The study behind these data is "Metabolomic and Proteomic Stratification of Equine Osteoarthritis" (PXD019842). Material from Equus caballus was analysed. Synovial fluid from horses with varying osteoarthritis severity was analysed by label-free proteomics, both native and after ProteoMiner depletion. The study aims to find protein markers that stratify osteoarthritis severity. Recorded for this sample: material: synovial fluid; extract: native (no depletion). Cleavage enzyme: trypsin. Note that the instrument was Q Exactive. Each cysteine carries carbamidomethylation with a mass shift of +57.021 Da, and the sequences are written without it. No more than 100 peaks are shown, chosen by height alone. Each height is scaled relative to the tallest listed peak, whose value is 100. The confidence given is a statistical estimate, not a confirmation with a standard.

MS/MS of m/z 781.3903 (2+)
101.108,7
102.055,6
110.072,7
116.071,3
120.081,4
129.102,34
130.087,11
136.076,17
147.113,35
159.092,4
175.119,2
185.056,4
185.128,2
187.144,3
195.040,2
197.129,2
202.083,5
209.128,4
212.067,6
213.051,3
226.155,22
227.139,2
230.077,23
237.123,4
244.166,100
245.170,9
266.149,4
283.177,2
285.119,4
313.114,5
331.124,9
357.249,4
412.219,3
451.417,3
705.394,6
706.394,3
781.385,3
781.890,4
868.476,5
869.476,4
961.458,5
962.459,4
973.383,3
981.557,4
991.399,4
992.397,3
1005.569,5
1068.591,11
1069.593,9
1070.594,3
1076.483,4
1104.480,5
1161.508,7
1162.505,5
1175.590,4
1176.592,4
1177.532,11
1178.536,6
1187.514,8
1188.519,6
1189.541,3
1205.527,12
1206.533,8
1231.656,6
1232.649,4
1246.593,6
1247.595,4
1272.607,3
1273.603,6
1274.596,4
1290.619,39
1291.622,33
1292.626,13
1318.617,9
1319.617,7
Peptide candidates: unknown